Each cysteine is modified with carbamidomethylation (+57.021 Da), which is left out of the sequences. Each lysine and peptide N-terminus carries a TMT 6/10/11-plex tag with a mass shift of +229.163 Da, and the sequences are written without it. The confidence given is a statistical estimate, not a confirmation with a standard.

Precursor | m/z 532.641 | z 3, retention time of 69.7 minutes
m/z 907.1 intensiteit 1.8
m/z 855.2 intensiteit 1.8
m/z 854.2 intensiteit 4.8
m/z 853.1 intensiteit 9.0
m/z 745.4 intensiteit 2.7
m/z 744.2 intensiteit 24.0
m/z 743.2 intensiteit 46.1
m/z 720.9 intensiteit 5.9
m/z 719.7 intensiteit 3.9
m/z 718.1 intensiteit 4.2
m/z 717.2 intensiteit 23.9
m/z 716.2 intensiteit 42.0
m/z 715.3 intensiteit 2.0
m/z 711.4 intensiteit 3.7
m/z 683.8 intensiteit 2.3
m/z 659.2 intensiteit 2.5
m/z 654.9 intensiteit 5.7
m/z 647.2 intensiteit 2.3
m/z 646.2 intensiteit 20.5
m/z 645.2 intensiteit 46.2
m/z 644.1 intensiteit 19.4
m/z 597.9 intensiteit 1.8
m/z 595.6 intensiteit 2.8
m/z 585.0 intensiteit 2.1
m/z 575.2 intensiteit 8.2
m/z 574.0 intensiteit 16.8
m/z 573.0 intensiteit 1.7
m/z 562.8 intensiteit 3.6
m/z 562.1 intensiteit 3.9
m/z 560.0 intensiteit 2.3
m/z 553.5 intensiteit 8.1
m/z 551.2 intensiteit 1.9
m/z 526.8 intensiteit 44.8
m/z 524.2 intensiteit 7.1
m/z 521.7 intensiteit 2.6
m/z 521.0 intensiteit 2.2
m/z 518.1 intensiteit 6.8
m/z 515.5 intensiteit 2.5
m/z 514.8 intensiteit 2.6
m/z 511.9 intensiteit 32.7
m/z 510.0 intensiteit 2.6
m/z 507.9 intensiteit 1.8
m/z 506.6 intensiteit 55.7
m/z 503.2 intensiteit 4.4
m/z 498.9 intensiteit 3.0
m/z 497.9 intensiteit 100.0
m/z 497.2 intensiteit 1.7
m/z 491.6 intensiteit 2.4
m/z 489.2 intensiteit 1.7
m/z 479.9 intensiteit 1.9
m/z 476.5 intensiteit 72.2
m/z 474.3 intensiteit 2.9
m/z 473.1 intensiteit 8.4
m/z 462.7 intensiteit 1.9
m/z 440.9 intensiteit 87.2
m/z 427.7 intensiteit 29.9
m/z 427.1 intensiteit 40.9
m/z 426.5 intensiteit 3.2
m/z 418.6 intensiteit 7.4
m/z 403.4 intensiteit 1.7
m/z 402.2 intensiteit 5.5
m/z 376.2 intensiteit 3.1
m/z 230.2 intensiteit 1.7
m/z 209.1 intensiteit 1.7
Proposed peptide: TAEIVHAATANLR
Est. probability: 99%
Also possible: none
Calculated mass: 1594.8994 Da | Explained intensity: 59% | Cleavages seen: 7 of 12 | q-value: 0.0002 | Organism: Mus musculus | Observed mass: 1594.901 Da
Assignments: 473.1 [y4]; 574.0 [y5]; 645.2 [y6]; 716.2 [y7]; 853.1 [y8]; 427.1 [y8²⁺]; 644.1 [b4]; 743.2 [b5]; 440.9 [b6²⁺]; 511.9 [b8²⁺]; 562.1 [b9²⁺]; 711.4 [b12²⁺]; 715.3 [a5]; 476.5 [y9²⁺ or b7²⁺]; 474.3 [y4 isotope]; 575.2 [y5 isotope]; 646.2 [y6 isotope]; 717.2 [y7 isotope]; 744.2 [b5 isotope]; 854.2 [y8 isotope]

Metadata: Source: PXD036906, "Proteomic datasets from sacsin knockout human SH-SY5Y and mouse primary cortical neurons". Sample source (organism): Mus musculus. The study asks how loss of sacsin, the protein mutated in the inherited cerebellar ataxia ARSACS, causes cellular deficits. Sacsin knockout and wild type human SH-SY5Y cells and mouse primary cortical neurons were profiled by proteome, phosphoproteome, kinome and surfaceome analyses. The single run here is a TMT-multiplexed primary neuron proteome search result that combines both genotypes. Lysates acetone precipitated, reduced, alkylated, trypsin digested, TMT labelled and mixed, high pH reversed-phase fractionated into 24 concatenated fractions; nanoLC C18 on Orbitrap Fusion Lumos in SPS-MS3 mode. Proteins were subjected to digestion with trypsin. These are CID spectra. Fragments were measured at unit resolution, so match them within 0.5 m/z.